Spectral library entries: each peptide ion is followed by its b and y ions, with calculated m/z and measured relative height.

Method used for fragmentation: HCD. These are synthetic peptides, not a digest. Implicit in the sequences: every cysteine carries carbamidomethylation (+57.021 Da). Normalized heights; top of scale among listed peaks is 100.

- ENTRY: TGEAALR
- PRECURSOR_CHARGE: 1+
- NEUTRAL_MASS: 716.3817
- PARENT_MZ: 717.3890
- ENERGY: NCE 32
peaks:
159.076=7 [b2+]
175.119=100 [y1+]
288.119=32 [b3+]
288.203=11 [y2+]
359.156=29 [b4+]
359.240=8 [y3+]
430.193=51 [b5+]
430.277=100 [y4+]
543.277=18 [b6+]
559.320=9 [y5+]
616.341=9 [y6+]

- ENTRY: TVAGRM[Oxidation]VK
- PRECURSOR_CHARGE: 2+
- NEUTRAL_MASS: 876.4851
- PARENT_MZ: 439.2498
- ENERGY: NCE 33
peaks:
147.113=15 [y1+]
201.123=41 [b2+]
246.181=3 [y2+]
272.160=2 [b3+]
339.192=21 [y6++]
388.726=18 [y7++]
393.217=2 [y3+]
485.283=20 [b5+]
606.339=17 [y5+]
632.318=5 [b6+]
677.376=100 [y6+]
731.387=3 [b7+]
776.445=5 [y7+]

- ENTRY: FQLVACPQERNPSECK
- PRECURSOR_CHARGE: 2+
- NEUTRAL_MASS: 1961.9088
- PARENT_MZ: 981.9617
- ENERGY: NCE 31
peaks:
147.113=4 [y1+]
276.134=100 [b2+]
307.143=43 [y2+]
389.218=78 [b3+]
436.186=6 [y3+]
488.287=22 [b4+]
523.218=2 [y4+]
559.324=12 [b5+]
620.271=33 [y5+]
622.788=7 [y10++]
702.803=16 [y11++]
719.354=12 [b6+]
734.314=7 [y6+]
738.322=23 [y12++]
787.856=32 [y13++]
828.894=4 [b14++]
844.398=57 [y14++]
890.415=14 [y7+]
908.427=11 [y15++]
1019.457=6 [y8+]
1147.516=2 [y9+]
1229.609=6 [b10+]
1244.569=87 [y10+]
1343.652=25 [b11+]
1404.599=47 [y11+]
1475.637=60 [y12+]
1527.737=5 [b13+]
1574.705=20 [y13+]
1656.780=18 [b14+]
1687.789=10 [y14+]

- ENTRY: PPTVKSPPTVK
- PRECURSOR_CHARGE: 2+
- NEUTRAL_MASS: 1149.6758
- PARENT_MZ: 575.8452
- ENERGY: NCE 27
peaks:
147.113=32 [y1+]
195.113=4 [b2+]
246.181=12 [y2+]
296.160=8 [b3+]
395.229=10 [b4+]
453.258=5 [b9++]
478.792=11 [y9++]
502.792=28 [b10++]
523.324=16 [b5+]
527.319=100 [y10++]
541.334=18 [y5+]
610.356=7 [b6+]
628.366=16 [y6+]
756.461=14 [y7+]
855.530=6 [y8+]
905.509=9 [b9+]
956.578=15 [y9+]
1004.578=20 [b10+]
1053.630=16 [y10+]

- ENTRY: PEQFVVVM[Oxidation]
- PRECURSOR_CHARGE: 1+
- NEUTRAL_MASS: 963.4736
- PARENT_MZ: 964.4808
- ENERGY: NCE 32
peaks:
166.053=11 [y1+]
227.103=29 [b2+]
265.122=11 [y2+]
355.161=100 [b3+]
364.190=3 [y3+]
463.258=2 [y4+]
502.230=73 [b4+]
601.298=50 [b5+]
700.366=21 [b6+]
799.435=2 [b7+]

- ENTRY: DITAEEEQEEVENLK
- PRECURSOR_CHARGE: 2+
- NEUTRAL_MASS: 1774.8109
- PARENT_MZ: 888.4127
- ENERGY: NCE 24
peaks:
147.113=24 [y1+]
229.118=61 [b2+]
260.197=21 [y2+]
330.166=58 [b3+]
374.240=49 [y3+]
401.203=29 [b4+]
503.282=81 [y4+]
530.246=44 [b5+]
602.351=44 [y5+]
623.794=3 [y10++]
659.288=30 [b6+]
688.315=11 [y11++]
723.833=16 [y12++]
731.393=45 [y6+]
774.357=74 [y13++]
788.331=22 [b7+]
830.899=2 [y14++]
860.436=59 [y7+]
916.389=13 [b8+]
988.495=57 [y8+]
1045.432=21 [b9+]
1117.537=73 [y9+]
1174.475=18 [b10+]
1246.580=100 [y10+]
1273.543=12 [b11+]
1375.622=80 [y11+]
1402.586=7 [b12+]
1446.659=44 [y12+]
1516.629=2 [b13+]
1547.707=25 [y13+]
1629.713=7 [b14+]

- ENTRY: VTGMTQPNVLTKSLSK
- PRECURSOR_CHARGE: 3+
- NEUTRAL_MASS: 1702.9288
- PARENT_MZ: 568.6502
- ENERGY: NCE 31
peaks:
147.113=9 [y1+]
201.123=44 [b2+]
234.145=10 [y2+]
258.145=8 [b3+]
434.261=6 [y4+]
543.830=57 [y10++]
562.356=3 [y5+]
607.859=3 [y11++]
658.383=28 [y12++]
663.404=16 [y6+]
723.903=10 [y13++]
752.414=100 [y14++]
776.488=24 [y7+]
802.937=58 [y15++]
829.387=3 [b8+]
875.556=6 [y8+]
989.599=5 [y9+]
1086.652=99 [y10+]
1214.710=2 [y11+]
1315.758=3 [y12+]

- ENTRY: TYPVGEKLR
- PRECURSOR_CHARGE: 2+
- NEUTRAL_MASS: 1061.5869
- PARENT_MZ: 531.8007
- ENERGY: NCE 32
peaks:
175.119=2 [y1+]
265.118=8 [b2+]
351.219=4 [y6++]
399.745=100 [y7++]
416.298=3 [y3+]
481.277=4 [y8++]
545.341=1 [y4+]
602.362=26 [y5+]
701.430=9 [y6+]
798.483=43 [y7+]

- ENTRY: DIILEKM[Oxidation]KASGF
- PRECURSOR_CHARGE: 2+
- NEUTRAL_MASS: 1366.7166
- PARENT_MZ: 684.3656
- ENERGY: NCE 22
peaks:
166.086=15 [y1+]
223.108=7 [y2+]
229.118=59 [b2+]
310.140=22 [y3+]
342.202=85 [b3+]
381.177=15 [y4+]
455.286=33 [b4+]
509.272=11 [y5+]
513.768=52 [y9++]
529.799=37 [b9++]
570.310=100 [y10++]
573.315=59 [b10++]
584.329=22 [b5+]
601.826=30 [b11++]
626.852=33 [y11++]
656.307=30 [y6+]
712.424=7 [b6+]
784.402=37 [y7+]
859.459=4 [b7+]
913.445=41 [y8+]
987.554=11 [b8+]
1026.529=37 [y9+]
1058.591=11 [b9+]
1139.613=7 [y10+]

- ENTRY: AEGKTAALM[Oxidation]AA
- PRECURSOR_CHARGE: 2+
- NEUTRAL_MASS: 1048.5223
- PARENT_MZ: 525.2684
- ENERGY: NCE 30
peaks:
161.092=69 [y2+]
201.087=52 [b2+]
244.129=11 [b5++]
308.127=39 [y3+]
315.166=4 [b7++]
371.708=24 [b8++]
386.203=5 [b4+]
421.212=7 [y4+]
445.226=75 [b9++]
480.745=7 [b10++]
487.251=6 [b5+]
492.249=4 [y5+]
558.288=11 [b6+]
629.325=34 [b7+]
742.409=100 [b8+]
849.450=40 [y9+]
889.445=35 [b9+]
960.482=5 [b10+]

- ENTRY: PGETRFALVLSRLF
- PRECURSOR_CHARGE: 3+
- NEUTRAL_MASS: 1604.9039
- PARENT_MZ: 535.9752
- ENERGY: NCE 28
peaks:
155.081=6 [b2+]
166.086=4 [y1+]
271.140=2 [b5++]
284.124=4 [b3+]
318.197=8 [y5++]
344.674=3 [b6++]
367.732=5 [y6++]
380.193=27 [b7++]
424.274=1 [y7++]
435.271=3 [y3+]
436.735=53 [b8++]
486.269=37 [b9++]
522.303=39 [y4+]
541.273=1 [b5+]
542.811=9 [b10++]
611.377=1 [y10++]
635.388=63 [y5+]
661.901=14 [y11++]
664.378=2 [b12++]
720.920=4 [b13++]
726.422=21 [y12++]
734.456=25 [y6+]
754.933=100 [y13++]
759.378=11 [b7+]
847.540=6 [y7+]
872.462=23 [b8+]
918.577=1 [y8+]
971.531=8 [b9+]

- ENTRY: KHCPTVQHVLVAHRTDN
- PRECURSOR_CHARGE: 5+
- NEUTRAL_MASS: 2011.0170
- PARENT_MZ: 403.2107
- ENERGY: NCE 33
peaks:
133.061=62 [y1+]
133.584=17 [b2++]
213.600=21 [b3++]
248.088=9 [y2+]
262.126=3 [b4++]
266.161=50 [b2+]
312.650=12 [b5++]
321.651=45 [y5++]
330.164=15 [b8+++]
357.170=50 [y6++]
387.876=19 [y10+++]
400.882=5 [b10+++]
406.704=49 [y7++]
426.192=28 [b3+]
463.246=62 [y8++]
463.585=10 [y12+++]
494.743=47 [b8++]
497.267=8 [y13+++]
505.237=59 [y4+]
512.780=28 [y9++]
529.618=8 [y14+++]
544.277=22 [b9++]
600.819=12 [b10++]
642.295=63 [y5+]
645.339=8 [y11++]
694.873=6 [y12++]
713.333=100 [y6+]
745.397=10 [y13++]
812.401=45 [y7+]
851.419=12 [b7+]
925.485=40 [y8+]
1024.553=13 [y9+]

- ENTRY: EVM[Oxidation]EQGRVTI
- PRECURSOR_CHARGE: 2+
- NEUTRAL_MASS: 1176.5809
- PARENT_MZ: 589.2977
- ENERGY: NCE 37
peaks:
132.102=17 [y1+]
229.118=15 [b2+]
233.150=28 [y2+]
332.218=1 [y3+]
376.154=8 [b3+]
488.319=9 [y4+]
545.341=100 [y5+]
673.399=79 [y6+]
802.442=91 [y7+]
846.377=6 [b7+]
949.477=22 [y8+]